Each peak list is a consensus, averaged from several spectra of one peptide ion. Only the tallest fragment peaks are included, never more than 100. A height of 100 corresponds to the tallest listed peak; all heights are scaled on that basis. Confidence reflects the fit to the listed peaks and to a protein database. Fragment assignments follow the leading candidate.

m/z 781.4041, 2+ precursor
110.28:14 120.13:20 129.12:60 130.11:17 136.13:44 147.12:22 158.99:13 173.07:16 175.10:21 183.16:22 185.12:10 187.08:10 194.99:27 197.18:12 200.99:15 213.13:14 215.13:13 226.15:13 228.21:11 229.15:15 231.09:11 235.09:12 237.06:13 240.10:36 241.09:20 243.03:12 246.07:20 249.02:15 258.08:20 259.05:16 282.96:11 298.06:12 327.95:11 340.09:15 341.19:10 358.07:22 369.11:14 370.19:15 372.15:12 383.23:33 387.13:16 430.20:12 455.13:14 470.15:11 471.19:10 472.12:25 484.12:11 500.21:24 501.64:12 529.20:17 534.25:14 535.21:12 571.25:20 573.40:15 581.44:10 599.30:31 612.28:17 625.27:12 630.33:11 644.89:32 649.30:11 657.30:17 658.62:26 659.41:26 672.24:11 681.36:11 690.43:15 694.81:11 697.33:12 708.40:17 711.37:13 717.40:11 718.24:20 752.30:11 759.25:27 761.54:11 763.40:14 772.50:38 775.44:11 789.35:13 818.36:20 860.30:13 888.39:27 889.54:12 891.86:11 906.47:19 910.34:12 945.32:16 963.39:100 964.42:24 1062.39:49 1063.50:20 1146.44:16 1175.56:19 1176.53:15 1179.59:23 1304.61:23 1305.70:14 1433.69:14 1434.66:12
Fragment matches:
147.12 y1 +K
246.07 y2 +V
383.23 y3 +H
612.28 y5 +ND
759.25 y6 +F
906.47 y7 +F
963.39 y8 +G
1062.39 y9 +V
1175.56 y10 +L
1304.61 y11 +E
1433.69 y12 +E
717.40 y12²⁺
258.08 b2 +KE
387.13 b3 +E
500.21 b4 +L
599.30 b5 +V
1179.59 b10
129.12 y1-H2O
229.15 y2-NH3
888.39 y7-H2O
240.10 b2-H2O
369.11 b3-H2O
370.19 b3-NH3
571.25 a5
772.50 precursor-H2O²⁺
120.13 Imm-F
889.54 y7-H2O 13C
964.42 y8 13C
1063.50 y9 13C
1176.53 y10 13C
1305.70 y11 13C
1434.66 y12 13C
Call: KEELVGFFNDHVK
P(correct): 0.99
Could also be: none in contention
Mods: none | Matched intensity: 44% | Order not fixed by the main ion series: N9-D10

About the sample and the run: Taxonomy: Zea mays. Fragmentation technique: HCD. Low-resolution MS/MS; allow 0.5 m/z on fragment masses.